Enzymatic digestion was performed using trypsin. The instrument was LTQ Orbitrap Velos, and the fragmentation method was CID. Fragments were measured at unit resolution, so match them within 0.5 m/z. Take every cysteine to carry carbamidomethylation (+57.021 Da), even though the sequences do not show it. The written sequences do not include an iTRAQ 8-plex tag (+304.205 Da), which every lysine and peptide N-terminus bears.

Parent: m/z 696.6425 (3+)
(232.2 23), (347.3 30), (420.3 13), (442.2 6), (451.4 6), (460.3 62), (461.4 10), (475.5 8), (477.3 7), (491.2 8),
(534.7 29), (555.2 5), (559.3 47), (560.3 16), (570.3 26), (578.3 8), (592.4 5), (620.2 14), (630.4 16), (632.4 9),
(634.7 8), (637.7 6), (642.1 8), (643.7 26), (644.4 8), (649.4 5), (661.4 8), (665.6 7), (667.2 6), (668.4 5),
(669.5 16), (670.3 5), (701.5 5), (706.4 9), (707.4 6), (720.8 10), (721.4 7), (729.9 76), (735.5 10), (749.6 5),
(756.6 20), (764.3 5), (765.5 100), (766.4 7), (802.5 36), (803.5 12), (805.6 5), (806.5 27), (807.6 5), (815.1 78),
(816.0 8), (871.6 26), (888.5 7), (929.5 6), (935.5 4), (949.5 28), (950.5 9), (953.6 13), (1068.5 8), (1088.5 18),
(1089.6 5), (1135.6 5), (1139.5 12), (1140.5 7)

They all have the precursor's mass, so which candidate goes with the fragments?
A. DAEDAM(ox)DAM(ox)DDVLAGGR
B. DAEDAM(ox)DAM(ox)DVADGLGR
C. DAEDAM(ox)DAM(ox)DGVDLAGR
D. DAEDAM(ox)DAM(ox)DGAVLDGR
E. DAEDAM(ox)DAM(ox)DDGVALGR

D

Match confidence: confident
Fragment annotation:
232.2: y2
347.3: y3
420.3: b1
442.2: y4-H2O
460.3: y4
461.4: y4 isotope
475.5: y9++
491.2: b2
559.3: y5
560.3: y5 isotope
570.3: b8++
592.4: a3
620.2: b3
630.4: y6
642.1: y12++
643.7: b9++
669.5: y7-H2O
701.5: b10++
720.8: b11-H2O++
729.9: b11++
735.5: b4
756.6: b12-H2O++
765.5: b12++
802.5: y8
803.5: y8 isotope
806.5: b5
807.6: b5 isotope
815.1: b13++
871.6: b14++
935.5: b6-H2O
949.5: y9
950.5: y9 isotope
953.6: b6
1068.5: b7
1135.6: y11
1139.5: b8
1140.5: b8 isotope